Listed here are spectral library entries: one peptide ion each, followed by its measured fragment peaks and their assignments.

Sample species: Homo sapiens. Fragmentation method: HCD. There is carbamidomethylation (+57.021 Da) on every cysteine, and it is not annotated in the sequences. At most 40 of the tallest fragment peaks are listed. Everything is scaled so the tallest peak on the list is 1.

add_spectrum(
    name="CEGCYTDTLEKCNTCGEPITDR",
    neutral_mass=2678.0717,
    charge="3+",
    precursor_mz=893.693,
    mz=[199.054,199.071,210.025,213.086,218.059,227.048,240.134,244.165,262.085,265.117,290.079,336.119,347.101,364.128,391.192,416.122,479.135,507.134,584.304,601.331,725.828,730.369,787.395,884.844,897.404,947.417,948.433,954.920,1005.450,1048.470,1086.979,1162.507,1166.985,1186.993,1195.502,1322.547,1331.643,1433.652,1450.631,1579.672],
    intensity=[0.109,0.215,0.241,0.225,0.081,0.093,0.221,0.520,0.799,0.096,0.723,0.103,0.697,0.127,0.266,0.096,0.094,0.128,0.087,1.000,0.093,0.102,0.466,0.084,0.224,0.423,0.107,0.081,0.240,0.396,0.227,0.261,0.100,0.084,0.241,0.693,0.207,0.095,0.327,0.261],
    ann=["","","","","int(GC)","","","","a2","int(YT)","b2","","b3","","y3","","a4","b4","y5-NH3","y5","y12^2","y6","y7","","y15^2","y8","","y16^2","y17^2","y9","y18^2","y10","y19^2","y20-NH3^2","y20^2","y11","","","y12","y13"]
)
Conf.: 0.99